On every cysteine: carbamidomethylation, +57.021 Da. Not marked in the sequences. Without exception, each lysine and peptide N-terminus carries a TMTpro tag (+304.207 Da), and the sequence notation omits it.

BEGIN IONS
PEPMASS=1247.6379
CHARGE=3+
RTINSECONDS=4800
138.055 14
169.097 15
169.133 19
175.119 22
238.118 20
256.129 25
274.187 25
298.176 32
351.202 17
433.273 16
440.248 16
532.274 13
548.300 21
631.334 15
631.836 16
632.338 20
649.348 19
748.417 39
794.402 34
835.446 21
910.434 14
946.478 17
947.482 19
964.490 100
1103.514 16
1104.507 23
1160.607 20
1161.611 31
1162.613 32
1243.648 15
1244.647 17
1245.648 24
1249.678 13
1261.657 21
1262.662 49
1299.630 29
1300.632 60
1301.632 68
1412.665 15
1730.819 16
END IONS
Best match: QDTVSEPVTPASLAALQSDVQPVGHDYVEEVR
Assignment confidence: 0.90
Modified residues: only the fixed ones | Elemental formula: C156[13C]7H259N41[15N]2O57 | Error: +1.4 ppm | Bond coverage: 15 of 31 | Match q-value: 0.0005 | Protein match: Zinc finger RNA-binding protein (ZFR, Q96KR1) | Location: 542-573 | Organism: Homo sapiens | Observed mass: 3739.892 Da | Order taken from the database: P7-V8, P10-Q21, P22-V23, G24-D26
Peak assignments: b6 = 964.49, b4 = 748.42, y6 = 794.40, int(PVT) = 298.18, y11 = 1299.63, int(PAS) = 256.13, y2 = 274.19, b9-H2O 13C2 = 1245.65, y1 = 175.12, b2 = 548.30, b5 = 835.45, b9 = 1261.66, b8 = 1160.61, int(PAS-H2O) = 238.12, b3 = 649.35, b6-H2O 13C = 947.48, b9-H2O 13C = 1244.65, b6-H2O = 946.48, y9 = 1103.51, b1 = 433.27, int(PASLA) = 440.25, b9-H2O = 1243.65, int(PA) = 169.10, y5 = 631.33, y4 = 532.27

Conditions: Derived from Homo sapiens. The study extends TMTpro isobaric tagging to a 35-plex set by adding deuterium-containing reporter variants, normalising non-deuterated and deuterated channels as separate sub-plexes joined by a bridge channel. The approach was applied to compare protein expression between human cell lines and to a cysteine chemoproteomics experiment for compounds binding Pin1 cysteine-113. Sample details: material: cells. Protease used: trypsin. Spectra were acquired by HCD fragmentation.